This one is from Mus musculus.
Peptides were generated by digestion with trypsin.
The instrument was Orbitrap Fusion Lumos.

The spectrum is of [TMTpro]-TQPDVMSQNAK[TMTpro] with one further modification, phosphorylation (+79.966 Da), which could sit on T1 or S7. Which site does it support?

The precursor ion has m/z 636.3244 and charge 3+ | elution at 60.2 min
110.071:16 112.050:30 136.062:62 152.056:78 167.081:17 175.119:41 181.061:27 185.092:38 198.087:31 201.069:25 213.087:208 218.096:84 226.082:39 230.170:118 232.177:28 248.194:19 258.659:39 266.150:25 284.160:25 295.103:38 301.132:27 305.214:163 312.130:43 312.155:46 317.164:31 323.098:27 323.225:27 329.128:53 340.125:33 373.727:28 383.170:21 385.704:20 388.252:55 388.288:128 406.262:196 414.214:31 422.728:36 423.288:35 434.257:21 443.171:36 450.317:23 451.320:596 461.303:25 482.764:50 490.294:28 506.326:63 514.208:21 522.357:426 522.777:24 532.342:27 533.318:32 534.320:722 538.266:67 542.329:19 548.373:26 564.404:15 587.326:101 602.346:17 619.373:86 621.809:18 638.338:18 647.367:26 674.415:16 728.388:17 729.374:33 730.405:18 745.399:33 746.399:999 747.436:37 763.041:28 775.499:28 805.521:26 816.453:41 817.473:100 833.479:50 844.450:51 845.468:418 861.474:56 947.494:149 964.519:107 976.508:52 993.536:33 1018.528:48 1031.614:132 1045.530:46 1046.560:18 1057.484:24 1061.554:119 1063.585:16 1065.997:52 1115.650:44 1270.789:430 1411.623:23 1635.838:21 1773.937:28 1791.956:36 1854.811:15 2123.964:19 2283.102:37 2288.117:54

S7 carries the modification: [TMTpro]-TQPDVMS[Phospho]QNAK[TMTpro]. Ion(s) b2 at 534.320, b4 at 746.399 and b5 at 845.468: match for S7, no match for T1.

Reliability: 99%
Annotation: int PD-CO = 185.092, int PD = 213.087, whole tag = 305.214, int PDV = 312.155, b1 = 406.262, y1 = 451.320, y6-H3PO4^2 = 482.764, a2 = 506.326, y2 = 522.357, b2 = 534.320, y3-NH3 = 619.373, y9-H3PO4^2 = 638.338, b4-H2O = 728.388, b4-NH3 = 729.374, b4 = 746.399, y4-NH3 = 747.436, a5 = 817.473, y5-H3PO4 = 833.479, b5 = 845.468, y6-H3PO4 = 964.519, b6 = 976.508, b7-H3PO4 = 1045.530, y7-H3PO4 = 1063.585